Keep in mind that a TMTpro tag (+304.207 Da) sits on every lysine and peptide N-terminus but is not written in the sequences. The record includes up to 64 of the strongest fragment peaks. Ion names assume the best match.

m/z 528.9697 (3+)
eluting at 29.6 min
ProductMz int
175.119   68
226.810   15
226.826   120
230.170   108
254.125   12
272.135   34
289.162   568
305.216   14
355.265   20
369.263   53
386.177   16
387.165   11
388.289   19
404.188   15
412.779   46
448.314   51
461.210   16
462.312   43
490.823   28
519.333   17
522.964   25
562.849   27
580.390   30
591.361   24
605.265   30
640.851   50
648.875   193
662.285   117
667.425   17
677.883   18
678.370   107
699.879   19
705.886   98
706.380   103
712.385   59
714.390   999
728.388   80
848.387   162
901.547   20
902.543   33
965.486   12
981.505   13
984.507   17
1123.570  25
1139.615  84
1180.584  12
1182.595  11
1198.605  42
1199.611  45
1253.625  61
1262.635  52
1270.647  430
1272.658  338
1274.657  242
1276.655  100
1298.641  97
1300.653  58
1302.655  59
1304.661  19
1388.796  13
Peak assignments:
* 175.119 = y1
* 272.135 = y3-NH3
* 289.162 = y3
* 305.216 = tag ion
* 369.263 = b1 2+
* 386.177 = y4-H2O
* 387.165 = y4-NH3
* 404.188 = y4
* 412.779 = b2 2+
* 461.210 = y5
* 462.312 = b3 2+
* 490.823 = b4 2+
* 519.333 = b5 2+
* 522.964 = prec-H2O 3+
* 562.849 = b6 2+
* 591.361 = b7 2+
* 605.265 = y7
* 648.875 = b8 2+
* 662.285 = y8
* 848.387 = y10
Match: KSVGGSGDGGR
Conf.: 99%
PTMs: only the fixed ones
Formula: C53[13C]14H115N17[15N]4O22
Precursor error: -0.2 ppm
Explained intensity: 29%
Order not shown by the fragments: none

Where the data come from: Enzyme used for proteolysis: trypsin. Acquisition was done on Orbitrap Fusion Lumos.